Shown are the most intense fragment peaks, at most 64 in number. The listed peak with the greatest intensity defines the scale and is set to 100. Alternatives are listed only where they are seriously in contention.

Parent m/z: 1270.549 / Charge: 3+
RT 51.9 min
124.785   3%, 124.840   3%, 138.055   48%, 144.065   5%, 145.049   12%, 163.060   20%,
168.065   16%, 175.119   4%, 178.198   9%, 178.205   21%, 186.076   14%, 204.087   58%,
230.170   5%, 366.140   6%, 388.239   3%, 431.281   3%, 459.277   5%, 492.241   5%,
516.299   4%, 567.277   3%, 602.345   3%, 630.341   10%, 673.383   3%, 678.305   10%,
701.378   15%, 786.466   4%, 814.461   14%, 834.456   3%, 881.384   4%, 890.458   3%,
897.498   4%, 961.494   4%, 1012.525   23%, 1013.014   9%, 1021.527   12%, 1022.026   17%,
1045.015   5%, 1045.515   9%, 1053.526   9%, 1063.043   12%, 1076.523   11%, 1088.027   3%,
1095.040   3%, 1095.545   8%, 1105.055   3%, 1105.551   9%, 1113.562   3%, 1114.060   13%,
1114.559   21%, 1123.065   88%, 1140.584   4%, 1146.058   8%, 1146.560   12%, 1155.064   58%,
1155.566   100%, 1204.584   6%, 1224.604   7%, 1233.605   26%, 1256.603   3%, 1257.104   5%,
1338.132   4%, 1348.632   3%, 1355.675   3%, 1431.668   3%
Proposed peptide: [TMT6plex]-GTAGNALM[Oxidation]DGASQLVGEN[Glycan:HexNAc2Hex8]R with an M+1 precursor
Confidence: probable
Formula: C146[13C]4H251N28[15N]O82S
Calculated mass: 3807.6188 Da
Protein match: Fibrinogen beta chain (Fgb, Q8K0E8)
Precursor neutral mass: 3808.625 Da (M+1 peak)
Assigned peaks: 1155.566 -> Y1 2+ isotope, 204.087 -> HexNAc oxonium, 1155.064 -> Y1 2+, 138.055 -> HexNAc fragment oxonium, 1012.525 -> y10-H2O, 168.065 -> HexNAc-2H2O oxonium, 701.378 -> b6, 814.461 -> b7, 186.076 -> HexNAc-H2O oxonium, 1076.523 -> b9, 630.341 -> b5, 1053.526 -> Y0 2+, 366.140 -> HexHexNAc oxonium, 1204.584 -> b11, 1257.104 -> Y2 2+ isotope, 144.065 -> HexNAc fragment oxonium, 459.277 -> b3, 230.170 -> cleaved tag, 175.119 -> y1, 786.466 -> a7, 516.299 -> b4, 1140.584 -> b11-CH4SO, 961.494 -> b8, 897.498 -> b8-CH4SO, 673.383 -> a6, 1256.603 -> Y2 2+, 431.281 -> a3, 388.239 -> b2, 602.345 -> a5, 1355.675 -> b13-CH4SO

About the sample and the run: Organism(s): Mus musculus. Experimental condition: run type: fraction series; material: liver; genotype: Hlcs floxed; time: 24 h fasted; tmt mix: eGFP-injected control and iCre-injected Hlcs liver knockout; fraction: 20. Proteins were proteolysed with trypsin. Instrument: Orbitrap Fusion Lumos, HCD.